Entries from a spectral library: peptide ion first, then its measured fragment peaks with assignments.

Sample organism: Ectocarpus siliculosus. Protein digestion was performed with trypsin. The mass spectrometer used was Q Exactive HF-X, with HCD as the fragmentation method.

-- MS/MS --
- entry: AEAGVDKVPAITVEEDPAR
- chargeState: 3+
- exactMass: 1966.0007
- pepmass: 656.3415
m/z (Th)	RelativeIntensity [%]	Annotation
1197.611	28	y11
1134.618	9	b12-H2O
1051.574	13	b11
1029.521	6	y9
967.519	6
938.492	31	b10
918.429	6
916.435	49	y8
859.375	7
823.362	9
815.388	39	y7
770.404	35	b8
752.397	6	b8-H2O
716.320	84	y6
698.298	7
671.341	7	b7
587.277	35	y5
570.327	15
545.278	9
499.288	6
458.237	17	y4
428.213	7	b5
420.220	6
400.220	7	a5
365.220	8
343.208	100	y3
326.182	9	y3-NH3
282.182	6	internal-PAI
272.125	8	b3
244.129	10	a3
229.116	6	internal-VE
201.122	17	internal-TV
201.087	37	b2
185.164	8
175.119	18	y1
173.128	25	internal-TV-CO
173.092	35	a2
169.097	12	internal-PA
155.081	12
136.076	20
Probability: 0.99

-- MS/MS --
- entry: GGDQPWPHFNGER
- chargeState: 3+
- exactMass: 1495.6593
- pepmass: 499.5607
m/z (Th)	RelativeIntensity [%]	Annotation
856.406	60	y7
781.401	15
714.414	30
625.792	16	y10-NH3 2+
622.291	18	y5
601.330	17
559.307	17
545.829	17
534.771	14
443.734	19
428.706	48	y7 2+
398.220	16
380.179	24	y6 2+
324.216	15
298.201	28
288.203	52
285.183	24
285.136	58
284.139	25
282.181	17
257.141	13
256.145	32
247.103	21
244.093	15
230.077	28	b3
216.123	100
202.107	30
175.119	27	y1
173.128	19
166.061	15
159.091	15	imm(W)
147.113	25
136.076	17
133.061	17
129.102	65
125.071	16
123.117	21
120.081	36	imm(F)
115.050	16	b2
110.072	20	imm(H)
Probability: 0.99